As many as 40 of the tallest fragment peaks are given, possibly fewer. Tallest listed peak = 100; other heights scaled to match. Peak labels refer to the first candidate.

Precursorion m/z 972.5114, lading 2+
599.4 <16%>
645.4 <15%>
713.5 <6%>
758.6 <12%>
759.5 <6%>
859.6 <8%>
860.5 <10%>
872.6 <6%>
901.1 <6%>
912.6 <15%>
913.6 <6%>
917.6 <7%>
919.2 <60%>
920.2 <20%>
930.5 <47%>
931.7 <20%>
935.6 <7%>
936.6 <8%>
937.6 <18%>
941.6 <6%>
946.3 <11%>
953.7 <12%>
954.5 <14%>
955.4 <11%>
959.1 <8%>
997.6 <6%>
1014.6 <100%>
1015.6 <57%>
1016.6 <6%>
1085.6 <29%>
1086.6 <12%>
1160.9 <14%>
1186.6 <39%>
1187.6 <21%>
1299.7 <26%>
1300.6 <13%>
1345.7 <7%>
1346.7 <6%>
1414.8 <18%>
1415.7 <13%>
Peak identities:
  599.4 y7
  645.4 b6
  713.5 y8
  758.6 b7
  759.5 b7 isotope
  859.6 b8
  860.5 y9
  912.6 b9-H2O
  917.6 y10
  930.5 b9
  931.7 b9 isotope
  997.6 y11-NH3
  1014.6 y11
  1015.6 y11 isotope
  1085.6 y12
  1086.6 y12 isotope
  1186.6 y13
  1187.6 y13 isotope
  1299.7 y14
  1300.6 y14 isotope
  1345.7 b13
  1346.7 b13 isotope
  1414.8 y15
  1415.7 y15 isotope
ID: KSQSVDITAPGFNPLGGAGK
Reliability: 0.90
Bonds covered: 9 of 19
From protein: Oxidation resistance protein 1 (Oxr1, Q4KMM3)
Species: Mus musculus
Precursor neutral mass: 1943.008 Da
Order taken from the database: K1-V5, P14-K20

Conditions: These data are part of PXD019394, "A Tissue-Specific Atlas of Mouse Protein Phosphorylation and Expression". organism=Mus musculus. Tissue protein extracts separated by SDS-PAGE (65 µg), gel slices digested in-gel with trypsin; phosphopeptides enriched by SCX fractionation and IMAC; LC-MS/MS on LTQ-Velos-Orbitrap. Conditions of this sample: run type: fraction series; material: brain; extract: whole proteome, in-gel tryptic digest; fraction: 4. The sample was digested using trypsin. Ion dissociation was performed by CID. The fragment scans are low resolution (about ±0.5 m/z).